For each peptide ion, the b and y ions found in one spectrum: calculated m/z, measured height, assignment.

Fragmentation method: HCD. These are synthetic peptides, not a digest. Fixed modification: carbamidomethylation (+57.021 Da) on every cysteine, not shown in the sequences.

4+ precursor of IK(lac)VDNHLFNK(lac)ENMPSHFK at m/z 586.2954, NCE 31
147.113	355	y1
294.181	142	y2
308.166	128	y5++
314.207	564	b2
390.206	127	b6++
397.194	20	y9+++
413.276	57	b3
431.240	109	y3
446.748	56	b7++
451.910	188	b10+++
495.229	15	y8++
518.272	197	y4
520.282	55	b8++
528.303	77	b4
576.619	96	b13+++
595.287	19	y9++
615.325	999	y5
642.346	28	b5
677.362	188	b10++
741.883	97	b11++
746.365	100	y6
798.904	61	b12++
860.408	159	y7
989.451	8	y8
1039.557	11	b8
1153.600	72	b9

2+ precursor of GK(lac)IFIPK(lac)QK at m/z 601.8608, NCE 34
147.113	138	y1
258.145	666	b2
275.171	74	y2
371.229	174	b3
475.287	66	y3
518.297	52	b4
572.340	999	y4
573.350	231	y8++
685.424	136	y5
832.493	234	y6
945.577	177	y7

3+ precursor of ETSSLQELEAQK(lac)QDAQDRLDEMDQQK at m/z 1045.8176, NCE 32
147.113	211	y1
231.098	105	b2
275.171	82	y2
318.130	150	b3
403.230	232	y3
518.246	398	b5
581.780	224	y9++
649.297	192	y5
703.322	263	y11++
738.841	30	y12++
775.347	109	b7
778.340	286	y6
796.354	340	y13++
830.389	55	b14++
860.384	439	y14++
893.367	89	y7
960.442	57	y15++
1017.474	151	b9
1024.471	178	y16++
1059.990	615	y17++
1124.511	888	y18++
1162.552	204	y9
1179.556	30	b20++
1181.053	999	y19++
1245.574	278	y20++
1277.579	93	y10
1309.598	465	b22++
1309.604	465	y21++
1366.146	244	y22++
1367.111	53	b23++
1409.662	69	y23++
1919.876	63	y15

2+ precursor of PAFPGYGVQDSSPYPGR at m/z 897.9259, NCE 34
169.097	778	b2
175.119	325	y1
232.140	32	y2
316.166	210	b3
329.193	273	y3
413.218	20	b4
492.257	37	y4
589.309	228	y5
633.303	27	b6
676.341	96	y6
740.347	511	y14++
763.373	453	y7
813.881	82	y15++
878.400	211	y8
1006.459	361	y9
1032.479	784	b10
1105.527	129	y10
1162.549	462	y11
1325.612	193	y12
1382.634	320	y13
1479.686	999	y14
1626.755	33	y15
1697.792	30	y16

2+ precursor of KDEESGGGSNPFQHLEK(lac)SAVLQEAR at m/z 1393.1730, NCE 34
175.119	635	y1
246.156	623	y2
375.199	166	y3
503.257	279	y4
616.341	489	y5
715.410	196	y6
786.447	476	y7
873.479	737	y8
961.386	999	b10
1073.595	695	y9
1142.569	241	y21++
1202.638	860	y10
1271.612	461	y23++
1315.722	754	y11
1333.566	257	b13
1452.781	786	y12
1580.839	511	y13
1824.960	569	y15

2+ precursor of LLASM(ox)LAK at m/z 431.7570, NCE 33
147.113	675	y1
218.150	243	y2
227.175	347	b2
331.234	128	y3
478.269	77	y4
565.301	255	y5
636.339	999	y6
749.423	294	y7

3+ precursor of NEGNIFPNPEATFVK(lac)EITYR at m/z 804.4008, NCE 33
175.119	999	y1
244.093	378	b2
338.182	151	y2
415.157	219	b4
439.230	282	y3
528.241	308	b5
552.314	264	y4
650.351	179	y10++
681.357	517	y5
881.473	580	y6
886.405	117	b8
980.541	780	y7
1127.609	348	y8
1228.657	269	y9
1299.694	908	y10
1525.790	226	y12